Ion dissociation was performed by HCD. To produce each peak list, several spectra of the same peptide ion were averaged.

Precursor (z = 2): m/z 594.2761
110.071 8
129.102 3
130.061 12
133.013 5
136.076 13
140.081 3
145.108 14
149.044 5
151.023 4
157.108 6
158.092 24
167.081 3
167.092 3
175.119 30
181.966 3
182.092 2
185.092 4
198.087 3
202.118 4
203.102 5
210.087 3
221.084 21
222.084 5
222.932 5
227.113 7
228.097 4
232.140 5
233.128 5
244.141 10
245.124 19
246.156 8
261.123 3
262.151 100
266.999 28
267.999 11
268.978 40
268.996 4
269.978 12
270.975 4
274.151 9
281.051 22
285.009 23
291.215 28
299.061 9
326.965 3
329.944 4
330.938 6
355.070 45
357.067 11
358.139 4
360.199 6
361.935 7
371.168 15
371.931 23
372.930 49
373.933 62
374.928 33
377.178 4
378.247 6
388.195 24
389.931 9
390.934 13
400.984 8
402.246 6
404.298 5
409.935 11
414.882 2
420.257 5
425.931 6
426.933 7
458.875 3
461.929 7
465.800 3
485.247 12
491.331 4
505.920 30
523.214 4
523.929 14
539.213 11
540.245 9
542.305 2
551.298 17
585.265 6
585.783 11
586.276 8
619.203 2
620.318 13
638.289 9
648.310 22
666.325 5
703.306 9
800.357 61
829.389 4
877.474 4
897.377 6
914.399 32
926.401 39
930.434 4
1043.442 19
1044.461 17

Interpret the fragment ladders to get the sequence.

A precursor at m/z 594.2761 with charge 2+ means a neutral mass of 1186.538 Da.

The y-ion series, read from the C-terminus, with a start of 19.018 (water plus a proton):
y1 175.119: +156.101 = R
y2 262.151: +87.032 = S
y3 377.178: +115.027 = D
y4 540.245: +163.067 = Y
y5 703.306: +163.061 = Y
y6 800.357: +97.051 = P
y7 914.399: +114.042 = N
Whole peptide (MH+) minus the last y ion: 273.15 = E with the terminal +144.10

b series (read from the N-terminus; start 1.007, a proton):
b1 274.151: +273.144 = E with the terminal +144.10
b2 388.195: +114.044 = N
b3 485.247: +97.052 = P
b4 648.310: +163.063 = Y
b6 926.401: +278.091 = a gap that may be D + Y, or F + M, or M + M(+15.99) (this step gives no order)
Delta mass, final b ion to full peptide (MH+ minus water): 243.13 = a gap that may be R + S (this step gives no order)

Matched peptide: [+144.1021]-ENPYYDSR. Calculated mass: 1186.538 Da.

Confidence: 99%
Matched peaks: y1 175.119; y2 262.151; y3 377.178; y4 540.245; y5 703.306; y6 800.357; y7 914.399; b1 274.151; b2 388.195; b3 485.247; b4 648.310; b6 926.401; y1-H2O 157.108; y1-NH3 158.092; y2-H2O 244.141; y2-NH3 245.124; y4-NH3 523.214; y7-NH3 897.377; b2-NH3 371.168; a1 246.156; a2 360.199; a4 620.318; precursor-H2O++ 585.265; int PYYD 539.213; immonium Y 136.076; intact tag 145.108